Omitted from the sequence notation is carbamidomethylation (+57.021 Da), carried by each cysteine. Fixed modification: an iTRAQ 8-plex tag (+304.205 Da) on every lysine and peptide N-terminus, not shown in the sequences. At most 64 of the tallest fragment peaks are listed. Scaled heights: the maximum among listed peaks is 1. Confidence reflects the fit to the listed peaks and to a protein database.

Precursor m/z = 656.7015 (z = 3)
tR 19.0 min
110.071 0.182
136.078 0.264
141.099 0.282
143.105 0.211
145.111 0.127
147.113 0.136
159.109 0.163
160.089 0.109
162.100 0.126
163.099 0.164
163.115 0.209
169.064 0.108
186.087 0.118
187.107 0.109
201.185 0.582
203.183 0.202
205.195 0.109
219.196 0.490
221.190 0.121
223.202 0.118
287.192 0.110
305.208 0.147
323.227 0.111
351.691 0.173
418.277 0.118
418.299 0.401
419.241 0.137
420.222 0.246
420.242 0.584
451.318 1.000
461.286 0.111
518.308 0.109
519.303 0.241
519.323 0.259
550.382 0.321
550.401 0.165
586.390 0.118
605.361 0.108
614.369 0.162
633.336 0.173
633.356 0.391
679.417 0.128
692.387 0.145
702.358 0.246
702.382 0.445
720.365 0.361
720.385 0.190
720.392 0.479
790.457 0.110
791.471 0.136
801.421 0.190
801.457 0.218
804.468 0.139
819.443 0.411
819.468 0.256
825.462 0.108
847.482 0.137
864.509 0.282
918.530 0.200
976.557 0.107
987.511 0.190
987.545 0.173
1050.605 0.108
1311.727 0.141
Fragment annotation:
420.242  b1
451.318  y1
519.303  b2
550.382  y2
605.361  a3
633.356  b3
679.417  y3
692.387  a4
702.382  b4-H2O
720.385  b4
790.457  y4-NH3
801.457  b5-H2O
819.443  b5
847.482  y5-NH3
864.509  y5
918.530  b6
987.545  b7-H2O
1050.605  y7
First choice: DVNSVVSVGQEVK
Est. probability: 0.99
Modifications: only the fixed ones
Formula: C71[13C]14H146N22[15N]2O28
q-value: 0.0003
Organism: Arachis hypogaea
Measured neutral mass: 1967.083 Da
Residues whose order the peaks leave open: S7-V8, G9-Q10

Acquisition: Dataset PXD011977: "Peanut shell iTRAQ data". Source organism: Arachis hypogaea. Recorded for this sample: run type: fraction series; material: shell; extract: high-pH reversed-phase peptide fraction; itraq channels: mixed treatment conditions. Cleavage enzyme: trypsin. Acquired on TripleTOF 5600.